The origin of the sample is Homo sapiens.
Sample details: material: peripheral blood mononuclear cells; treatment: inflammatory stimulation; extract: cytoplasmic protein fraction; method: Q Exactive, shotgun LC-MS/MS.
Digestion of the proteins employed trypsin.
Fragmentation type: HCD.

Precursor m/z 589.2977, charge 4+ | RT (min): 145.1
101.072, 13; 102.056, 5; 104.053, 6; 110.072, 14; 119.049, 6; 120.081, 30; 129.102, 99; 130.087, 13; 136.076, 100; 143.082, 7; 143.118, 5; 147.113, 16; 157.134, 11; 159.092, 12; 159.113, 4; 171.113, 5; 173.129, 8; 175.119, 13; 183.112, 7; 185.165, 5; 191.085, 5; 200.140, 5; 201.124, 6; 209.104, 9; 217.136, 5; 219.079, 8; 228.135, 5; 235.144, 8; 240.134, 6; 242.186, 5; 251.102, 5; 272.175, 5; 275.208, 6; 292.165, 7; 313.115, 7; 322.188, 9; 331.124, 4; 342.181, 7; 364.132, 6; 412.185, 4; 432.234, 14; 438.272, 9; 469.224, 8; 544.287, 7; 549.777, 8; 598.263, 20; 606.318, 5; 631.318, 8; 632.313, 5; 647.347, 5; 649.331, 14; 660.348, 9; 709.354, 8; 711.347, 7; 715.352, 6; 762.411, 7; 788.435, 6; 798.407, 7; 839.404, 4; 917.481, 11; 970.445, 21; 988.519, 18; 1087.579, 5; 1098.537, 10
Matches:
  KNFATSLYSMIKGDTSGDYKK (99%)
Formula: C104H164N26O34S; Precursor error: -0.3 ppm; Explained intensity: 51%; Backbone bonds with an ion: 10 of 20; From protein: Annexin A5 (ANXA5, P08758); Protein positions: 290-310; Observed mass: 2353.162 Da; Order not shown by the fragments: K1-S6, S9-M10, G13-D14, T15-D18
Ions assigned:
y1 +K 147.113
y2 +K 275.208
y3 +Y 438.272
y7 798.407
y9 +GD 970.445
y10 +K 1098.537
y10 2+ 549.777
y11 2+ +I 606.318
y13 2+ +SM 715.352
b6 649.331
b7 +L 762.411
y1-H2O 129.102
y1-NH3 130.087
b5-H2O 544.287
b6-H2O 631.318
imm(M) 104.053
imm(F) 120.081
imm(Y) 136.076